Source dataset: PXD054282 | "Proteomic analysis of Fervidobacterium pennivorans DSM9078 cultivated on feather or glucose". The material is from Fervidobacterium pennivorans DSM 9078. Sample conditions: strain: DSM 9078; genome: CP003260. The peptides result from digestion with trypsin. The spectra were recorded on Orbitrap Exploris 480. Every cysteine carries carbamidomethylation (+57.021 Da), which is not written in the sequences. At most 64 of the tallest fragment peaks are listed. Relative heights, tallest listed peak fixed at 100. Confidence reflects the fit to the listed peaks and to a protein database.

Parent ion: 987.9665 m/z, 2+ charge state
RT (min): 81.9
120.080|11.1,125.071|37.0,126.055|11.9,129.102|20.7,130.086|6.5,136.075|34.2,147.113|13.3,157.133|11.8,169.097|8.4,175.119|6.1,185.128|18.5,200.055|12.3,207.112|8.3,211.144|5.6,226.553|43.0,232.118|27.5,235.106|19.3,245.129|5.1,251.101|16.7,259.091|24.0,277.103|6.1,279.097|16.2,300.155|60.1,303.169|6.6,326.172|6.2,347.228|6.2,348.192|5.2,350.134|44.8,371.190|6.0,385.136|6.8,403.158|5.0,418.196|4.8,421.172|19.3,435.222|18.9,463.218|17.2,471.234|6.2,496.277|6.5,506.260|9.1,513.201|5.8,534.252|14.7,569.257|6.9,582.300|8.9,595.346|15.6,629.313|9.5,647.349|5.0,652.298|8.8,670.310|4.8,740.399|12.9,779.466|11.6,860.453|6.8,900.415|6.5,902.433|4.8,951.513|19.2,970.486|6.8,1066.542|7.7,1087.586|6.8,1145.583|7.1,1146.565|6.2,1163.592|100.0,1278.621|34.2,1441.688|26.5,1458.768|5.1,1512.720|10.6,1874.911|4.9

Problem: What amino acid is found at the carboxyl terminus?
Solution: K = lysine.

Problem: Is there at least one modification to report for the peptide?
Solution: No, nothing to report.

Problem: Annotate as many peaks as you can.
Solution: y11+ 1163.59 | b3+ 300.16 | internal ADY 350.13 | imm(Y) 136.08 | y12+ 1278.62 | y13+ 1441.69 | y1-H2O+ 129.10 | internal ADYA 421.17 | internal YA 235.11 | y9+ 951.51 | a4+ 435.22 | b2+ 185.13 | b4+ 463.22 | internal DY-CO 251.10 | internal DY 279.10 | y5+ 595.35 | b5+ 534.25 | y1+ 147.11 | a2+ 157.13 | y7+ 779.47 | imm(F) 120.08 | y14+ 1512.72 | a5+ 506.26 | y11++ 582.30 | internal YA-CO 207.11 | y10+ 1066.54 | y11-H2O+ 1145.58 | internal PDGDAL 569.26 | internal DPDG 385.14 | y1-NH3+ 130.09 | y11-NH3+ 1146.57 | y3+ 347.23 | internal DYAY 513.20 | internal FTV 348.19

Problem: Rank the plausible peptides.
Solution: LADYAYDPDGDALTFTVK, 99%

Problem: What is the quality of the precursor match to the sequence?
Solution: Calculation gives m/z 987.9702, hence an error of -3.7 ppm.